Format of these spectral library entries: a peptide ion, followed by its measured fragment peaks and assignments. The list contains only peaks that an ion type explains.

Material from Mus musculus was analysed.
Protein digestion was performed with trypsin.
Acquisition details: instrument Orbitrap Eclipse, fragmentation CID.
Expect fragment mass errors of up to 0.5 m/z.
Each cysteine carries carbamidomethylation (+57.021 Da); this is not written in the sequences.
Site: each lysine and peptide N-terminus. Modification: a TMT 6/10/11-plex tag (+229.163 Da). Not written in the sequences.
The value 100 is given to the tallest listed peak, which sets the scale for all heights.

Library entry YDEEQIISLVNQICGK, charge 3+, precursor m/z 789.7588
376.3	10	y1
433.3	15	y2
474.7	8	y6^2
504.4	8	b6^2
560.9	8	b7^2
593.3	65	y3
594.3	9	y3 isotope
595.3	16	b8-18^2
604.3	8	b8^2
652.0	53	b9-18^2
660.8	13	b9^2
706.4	24	y4
707.6	6	y4 isotope
710.5	56	b10^2
758.4	9	b11-18^2
831.6	36	b12^2
834.4	6	y5
888.1	100	b13^2
948.5	30	y6
967.9	8	b14^2
1047.7	8	y7
1120.6	13	b7
1419.7	10	b10
Confidence in the match: 0.99

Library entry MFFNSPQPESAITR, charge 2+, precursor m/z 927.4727
361.3	52	b1
508.3	56	b2
509.3	21	b2 isotope
547.3	57	y5
627.4	19	a3
655.3	41	b3
769.4	74	b4
770.5	39	b4 isotope
773.4	61	y7
774.4	36	y7 isotope
856.5	95	b5
857.5	62	b5 isotope
918.8	58	precursor-18^2
919.4	53	precursor-17^2
998.5	100	y9
999.6	74	y9 isotope
1081.5	78	b7
1082.5	67	b7 isotope
1085.6	49	y10
1199.6	59	y11
1307.7	47	b9
1308.7	44	b9 isotope
1346.7	66	y12
1347.7	65	y12 isotope
1493.8	65	y13
1679.9	21	b13
1680.9	25	b13 isotope
Confidence in the match: 0.99

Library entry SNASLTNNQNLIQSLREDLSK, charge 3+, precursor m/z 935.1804
376.2	23	y1
502.3	20	b3
576.4	86	y3
577.4	21	y3 isotope
589.1	50	b4
691.5	20	y4
702.4	35	b5
820.4	23	y5
917.3	55	b7
1001.4	43	y15^2
1051.5	29	y16^2
1114.5	100	b18^2
1151.5	19	y18^2
1187.5	52	y19^2
1244.5	52	y20^2
Confidence in the match: 0.99

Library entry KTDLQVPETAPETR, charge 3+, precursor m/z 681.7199
276.2	10	y2
402.4	32	y7^2 or b3^2
450.9	15	y8^2
522.9	80	b5^2
572.5	100	b6^2
674.2	8	y6
771.7	15	b10^2
803.2	7	y7
884.7	30	b12^2
900.6	83	y8
1044.9	8	b5
1143.7	13	b6
Confidence in the match: 0.99